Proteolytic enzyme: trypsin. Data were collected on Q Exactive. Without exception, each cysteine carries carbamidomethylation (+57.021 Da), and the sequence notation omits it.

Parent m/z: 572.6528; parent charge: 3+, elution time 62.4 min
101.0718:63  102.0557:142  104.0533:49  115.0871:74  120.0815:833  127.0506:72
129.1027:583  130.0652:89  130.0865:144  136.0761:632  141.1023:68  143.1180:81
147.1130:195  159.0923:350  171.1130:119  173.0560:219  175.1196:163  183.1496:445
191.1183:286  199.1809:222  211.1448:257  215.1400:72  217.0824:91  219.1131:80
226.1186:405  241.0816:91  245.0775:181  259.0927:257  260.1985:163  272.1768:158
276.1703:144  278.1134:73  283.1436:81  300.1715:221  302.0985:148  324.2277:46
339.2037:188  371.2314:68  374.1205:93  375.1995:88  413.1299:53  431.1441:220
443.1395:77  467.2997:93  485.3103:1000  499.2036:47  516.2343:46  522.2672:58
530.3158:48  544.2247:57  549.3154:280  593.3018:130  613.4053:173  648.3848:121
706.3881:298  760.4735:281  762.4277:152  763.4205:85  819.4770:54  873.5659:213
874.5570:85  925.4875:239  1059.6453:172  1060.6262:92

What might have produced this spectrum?
IGDEELWLFKPQIK - 0.99

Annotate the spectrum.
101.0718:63[immonium Q]  102.0557:142[immonium E]  104.0533:49[?]  115.0871:74[?]  120.0815:833[immonium F]  127.0506:72[?]
129.1027:583[y1-H2O]  130.0652:89[?]  130.0865:144[y1-NH3]  136.0761:632[?]  141.1023:68[?]  143.1180:81[a2]
147.1130:195[y1]  159.0923:350[immonium W]  171.1130:119[b2]  173.0560:219[?]  175.1196:163[?]  183.1496:445[?]
191.1183:286[?]  199.1809:222[?]  211.1448:257[?]  215.1400:72[?]  217.0824:91[?]  219.1131:80[?]
226.1186:405[?]  241.0816:91[?]  245.0775:181[?]  259.0927:257[?]  260.1985:163[y2]  272.1768:158[?]
276.1703:144[?]  278.1134:73[?]  283.1436:81[?]  300.1715:221[?]  302.0985:148[internal-GDE]  324.2277:46[?]
339.2037:188[internal-PQI]  371.2314:68[y3-NH3]  374.1205:93[internal-DEE]  375.1995:88[?]  413.1299:53[?]  431.1441:220[internal-GDEE]
443.1395:77[?]  467.2997:93[y4-H2O]  485.3103:1000[y4]  499.2036:47[?]  516.2343:46[a5]  522.2672:58[?]
530.3158:48[y8²⁺]  544.2247:57[b5]  549.3154:280[?]  593.3018:130[?]  613.4053:173[y5]  648.3848:121[?]
706.3881:298[?]  760.4735:281[y6]  762.4277:152[?]  763.4205:85[?]  819.4770:54[?]  873.5659:213[y7]
874.5570:85[?]  925.4875:239[?]  1059.6453:172[y8]  1060.6262:92[?]
Looks chimeric with: LLPILAFNNK (2+), giving 324.2277 [b3], 375.1995 [y3], 522.2672 [y4], 593.3018 [y5], 706.3881 [y6], 819.4770 [y7]